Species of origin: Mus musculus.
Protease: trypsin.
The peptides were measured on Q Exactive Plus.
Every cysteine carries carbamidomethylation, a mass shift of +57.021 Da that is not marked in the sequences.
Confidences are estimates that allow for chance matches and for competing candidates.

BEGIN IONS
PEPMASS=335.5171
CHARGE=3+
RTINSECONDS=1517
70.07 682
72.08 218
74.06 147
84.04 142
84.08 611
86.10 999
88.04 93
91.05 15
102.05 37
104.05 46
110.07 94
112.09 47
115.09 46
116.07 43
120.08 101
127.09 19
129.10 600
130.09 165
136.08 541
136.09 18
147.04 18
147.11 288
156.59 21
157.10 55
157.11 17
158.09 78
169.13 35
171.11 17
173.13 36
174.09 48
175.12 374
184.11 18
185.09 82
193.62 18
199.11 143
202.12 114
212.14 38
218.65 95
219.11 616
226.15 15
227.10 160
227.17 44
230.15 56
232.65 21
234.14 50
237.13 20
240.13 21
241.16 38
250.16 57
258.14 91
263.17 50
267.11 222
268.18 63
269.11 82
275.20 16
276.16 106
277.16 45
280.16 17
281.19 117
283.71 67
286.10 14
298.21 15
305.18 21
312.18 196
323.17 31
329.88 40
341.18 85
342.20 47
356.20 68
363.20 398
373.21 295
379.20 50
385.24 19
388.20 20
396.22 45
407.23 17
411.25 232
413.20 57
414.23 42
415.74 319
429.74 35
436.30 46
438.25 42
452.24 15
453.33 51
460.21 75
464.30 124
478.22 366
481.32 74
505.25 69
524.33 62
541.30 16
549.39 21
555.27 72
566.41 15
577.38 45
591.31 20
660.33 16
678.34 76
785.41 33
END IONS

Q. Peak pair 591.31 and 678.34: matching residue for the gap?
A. Spacing 87.03 -> serine (S), residue mass 87.03.

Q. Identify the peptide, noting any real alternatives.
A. TKPSLDSTR
Certainty: almost certain, 99%

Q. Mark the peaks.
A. 70.07 imm(P); 74.06 a1; 84.08 imm(K-NH3); 86.10 imm(L/I); 88.04 imm(D); 112.09 imm(R-NH3); 157.11 y1-H2O; 158.09 y1-NH3; 175.12 y1; 199.11 b4-NH3^2+; 212.14 b2-H2O; 230.15 b2; 363.20 y3; 379.20 y7-H2O^2+; 388.20 y7^2+; 396.22 b4-H2O; 413.20 int(PSLD); 414.23 b4; 460.21 y4-H2O; 478.22 y4; 591.31 y5; 660.33 y6-H2O; 678.34 y6

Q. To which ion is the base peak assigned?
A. The peak at m/z 86.10 belongs to imm(L/I), i.e. the immonium ion of leucine or isoleucine.

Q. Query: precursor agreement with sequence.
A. The calculated value is m/z 335.5172, and the resulting error is -0.4 ppm.

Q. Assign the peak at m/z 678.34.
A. m/z: 678.34 | Ion: y6 | Description: the last 6 residues (SLDSTR), charge 1+

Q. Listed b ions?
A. b2 and b4.